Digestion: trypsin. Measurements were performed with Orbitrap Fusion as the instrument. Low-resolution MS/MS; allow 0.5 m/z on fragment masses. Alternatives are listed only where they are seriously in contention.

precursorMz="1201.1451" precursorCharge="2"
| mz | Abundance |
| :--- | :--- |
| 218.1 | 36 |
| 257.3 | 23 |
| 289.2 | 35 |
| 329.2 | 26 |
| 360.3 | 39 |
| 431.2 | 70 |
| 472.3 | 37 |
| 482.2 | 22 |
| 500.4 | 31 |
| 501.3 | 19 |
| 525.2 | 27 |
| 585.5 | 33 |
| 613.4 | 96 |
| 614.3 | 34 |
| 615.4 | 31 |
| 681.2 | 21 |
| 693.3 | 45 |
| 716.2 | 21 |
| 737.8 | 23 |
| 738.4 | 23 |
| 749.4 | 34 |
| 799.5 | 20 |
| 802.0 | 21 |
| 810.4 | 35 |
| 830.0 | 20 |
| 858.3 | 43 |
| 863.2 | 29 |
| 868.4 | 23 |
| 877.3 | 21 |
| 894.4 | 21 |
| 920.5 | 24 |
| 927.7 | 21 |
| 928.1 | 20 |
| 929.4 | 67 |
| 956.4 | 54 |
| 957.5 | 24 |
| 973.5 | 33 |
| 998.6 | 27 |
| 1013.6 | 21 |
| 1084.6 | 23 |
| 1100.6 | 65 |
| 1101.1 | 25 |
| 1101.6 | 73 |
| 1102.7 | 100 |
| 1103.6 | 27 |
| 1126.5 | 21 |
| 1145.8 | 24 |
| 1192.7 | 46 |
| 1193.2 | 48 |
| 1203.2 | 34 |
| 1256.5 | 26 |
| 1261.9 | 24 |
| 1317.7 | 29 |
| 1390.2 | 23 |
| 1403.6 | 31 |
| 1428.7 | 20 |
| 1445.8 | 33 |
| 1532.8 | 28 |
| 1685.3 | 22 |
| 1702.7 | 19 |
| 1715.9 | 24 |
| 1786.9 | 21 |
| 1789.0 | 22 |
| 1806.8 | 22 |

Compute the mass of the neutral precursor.
2400.276 Da, from (m/z − 1.00728) × 2.

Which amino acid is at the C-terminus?
Lysine [K].

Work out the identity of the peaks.
218.1 is y2, 289.2 is y3, 360.3 is y4, 431.2 is y5, 799.5 is y9, 927.7 is y10, 998.6 is y11, 1145.8 is y12, 1317.7 is y14, 1445.8 is y15, 1789.0 is y18, 1101.6 is y23 2+, 257.3 is b3, 500.4 is b6, 613.4 is b7, 956.4 is b10, 1084.6 is b11, 1256.5 is b13, 1403.6 is b14, 802.0 is b16 2+, 1715.9 is b17, 858.3 is b17 2+, 1786.9 is b18, 929.4 is b19 2+, 1428.7 is y15-NH3, 482.2 is b6-H2O, 810.4 is b9-H2O, 472.3 is a6, 614.3 is b7 isotope, 957.5 is b10 isotope

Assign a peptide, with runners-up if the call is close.
KAGGGEISQQQATFAQIAAIAAAAK [high]

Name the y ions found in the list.
y2, y3, y4, y5, y9, y10, y11, y12, y14, y15, y18 and y23.

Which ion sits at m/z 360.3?
m/z 360.3: y4, the last 4 residues (AAAK), charge 1+.

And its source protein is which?
DEAD-box ATP-dependent RNA helicase 42 (RH42, Q8H0U8), residues 973 to 997; number of other genes with the same peptide: 2.

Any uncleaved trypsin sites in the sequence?
1; cleavage was missed after K1.